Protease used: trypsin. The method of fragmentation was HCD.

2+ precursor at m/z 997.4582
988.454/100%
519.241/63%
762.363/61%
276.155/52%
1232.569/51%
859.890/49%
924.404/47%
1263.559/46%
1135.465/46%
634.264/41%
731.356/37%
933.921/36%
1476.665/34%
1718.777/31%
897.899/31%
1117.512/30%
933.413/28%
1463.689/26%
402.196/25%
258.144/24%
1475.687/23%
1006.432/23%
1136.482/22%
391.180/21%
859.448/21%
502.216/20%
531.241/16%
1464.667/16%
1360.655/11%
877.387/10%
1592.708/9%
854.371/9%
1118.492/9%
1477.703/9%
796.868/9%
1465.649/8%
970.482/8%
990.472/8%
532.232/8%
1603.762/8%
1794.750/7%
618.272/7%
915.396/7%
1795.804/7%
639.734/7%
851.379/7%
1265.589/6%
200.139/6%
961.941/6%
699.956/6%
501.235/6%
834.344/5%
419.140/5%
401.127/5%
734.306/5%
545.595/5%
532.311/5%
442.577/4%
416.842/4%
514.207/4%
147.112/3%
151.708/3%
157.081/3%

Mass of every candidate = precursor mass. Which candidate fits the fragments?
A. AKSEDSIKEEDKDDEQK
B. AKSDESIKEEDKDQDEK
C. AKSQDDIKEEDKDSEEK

B fits best.

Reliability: very high
Explained peaks:
p-H2O²⁺: 988.454
y4: 519.241
y6: 762.363
y2: 276.155
b11: 1232.569
b15²⁺: 859.890
b16²⁺: 924.404
y10: 1263.559
y9: 1135.465
y5: 634.264
b7: 731.356
b15: 1718.777
y15²⁺: 897.899
y12: 1463.689
b4: 402.196
y2-H2O: 258.144
b13: 1475.687
y8: 1006.432
y3: 391.180
b8: 859.448
y4-NH3: 502.216
b5: 531.241
b12: 1360.655
y7: 877.387
y13: 1592.708
y14²⁺: 854.371
y13²⁺: 796.868
b9-H2O: 970.482
b14: 1603.762
b6: 618.272
b16-H2O²⁺: 915.396
b15-NH3²⁺: 851.379
b2: 200.139
y16²⁺: 961.941
y4-H2O: 501.235
int SDES: 419.140
b5-NH3: 514.207
y1: 147.112